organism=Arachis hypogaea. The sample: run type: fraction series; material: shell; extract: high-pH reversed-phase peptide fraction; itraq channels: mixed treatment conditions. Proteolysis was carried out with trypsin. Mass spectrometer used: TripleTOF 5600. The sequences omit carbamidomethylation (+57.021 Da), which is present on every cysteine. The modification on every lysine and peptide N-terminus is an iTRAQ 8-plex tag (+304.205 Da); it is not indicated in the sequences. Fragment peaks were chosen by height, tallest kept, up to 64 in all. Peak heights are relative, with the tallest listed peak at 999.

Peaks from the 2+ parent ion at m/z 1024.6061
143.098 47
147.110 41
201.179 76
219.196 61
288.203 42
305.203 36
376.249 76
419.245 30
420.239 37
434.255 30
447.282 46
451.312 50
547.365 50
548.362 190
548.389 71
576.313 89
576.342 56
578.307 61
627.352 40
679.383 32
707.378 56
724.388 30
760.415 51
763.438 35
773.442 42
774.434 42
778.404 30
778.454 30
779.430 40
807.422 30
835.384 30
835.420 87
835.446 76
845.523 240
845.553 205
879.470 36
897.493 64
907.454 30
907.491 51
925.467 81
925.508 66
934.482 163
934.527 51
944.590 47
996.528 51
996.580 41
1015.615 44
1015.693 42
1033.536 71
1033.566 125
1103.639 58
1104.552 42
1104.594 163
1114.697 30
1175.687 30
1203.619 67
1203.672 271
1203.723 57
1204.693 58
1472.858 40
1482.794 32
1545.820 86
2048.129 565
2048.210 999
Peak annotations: y1 +K (451.312) | y2 +P (548.362) | y5 +PSL (845.553) | y6 +V (944.590) | y8 +VA (1114.697) | y11 +MQV (1472.858) | b1 +A (376.249) | b2 +A (447.282) | b3 +E (576.313) | b4 +M (707.378) | b5 +Q (835.420) | b6 +V (934.482) | b7 +V (1033.566) | b8 +A (1104.594) | b9 +V (1203.672) | b12-H2O (1482.794) | a5 (807.422) | prec-H2O++ (1015.615)
Putative peptide: AAEMQVVAVPSLPK [0.99]
Modifications: only the fixed ones; Molecular formula: C78[13C]14H158N22[15N]2O25S; Calculated mass: 2047.1961 Da; Precursor mass error: +0.8 ppm; Cleavages seen: 11 of 13